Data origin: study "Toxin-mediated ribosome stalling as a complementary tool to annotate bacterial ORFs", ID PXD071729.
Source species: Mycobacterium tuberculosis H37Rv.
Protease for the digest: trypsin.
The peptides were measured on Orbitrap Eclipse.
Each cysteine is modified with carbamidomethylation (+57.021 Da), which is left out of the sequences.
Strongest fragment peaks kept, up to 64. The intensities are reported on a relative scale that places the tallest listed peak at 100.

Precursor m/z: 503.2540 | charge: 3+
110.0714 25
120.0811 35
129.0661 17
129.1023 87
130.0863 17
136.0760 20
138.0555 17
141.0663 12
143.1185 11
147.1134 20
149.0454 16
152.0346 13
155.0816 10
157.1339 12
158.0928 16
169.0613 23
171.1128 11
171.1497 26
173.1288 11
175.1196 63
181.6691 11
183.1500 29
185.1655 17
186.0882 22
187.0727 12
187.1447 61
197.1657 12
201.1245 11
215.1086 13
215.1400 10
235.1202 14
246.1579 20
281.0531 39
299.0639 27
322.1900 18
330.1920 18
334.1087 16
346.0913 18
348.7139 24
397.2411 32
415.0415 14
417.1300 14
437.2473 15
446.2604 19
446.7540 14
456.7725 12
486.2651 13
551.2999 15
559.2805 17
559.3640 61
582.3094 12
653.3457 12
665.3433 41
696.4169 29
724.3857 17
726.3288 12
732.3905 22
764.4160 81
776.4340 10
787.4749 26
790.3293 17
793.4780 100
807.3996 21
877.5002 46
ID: GQADDDLPHSLIAR, good
Theoretical neutral mass: 1506.7427 Da | Error: -1.7 ppm | Explained intensity: 30% | Source protein: Acetyltransferase (Rv3916c, O53594) | Species: Mycobacterium tuberculosis
What each peak is: 110.0714 is imm(H), 158.0928 is a2, 169.0613 is b2-NH3, 175.1196 is y1, 186.0882 is b2, 246.1579 is y2, 346.0913 is int(DDD), 348.7139 is y6(2+), 397.2411 is y7(2+), 417.1300 is int(ADDD), 559.3640 is y5, 696.4169 is y6, 776.4340 is y7-NH3, 793.4780 is y7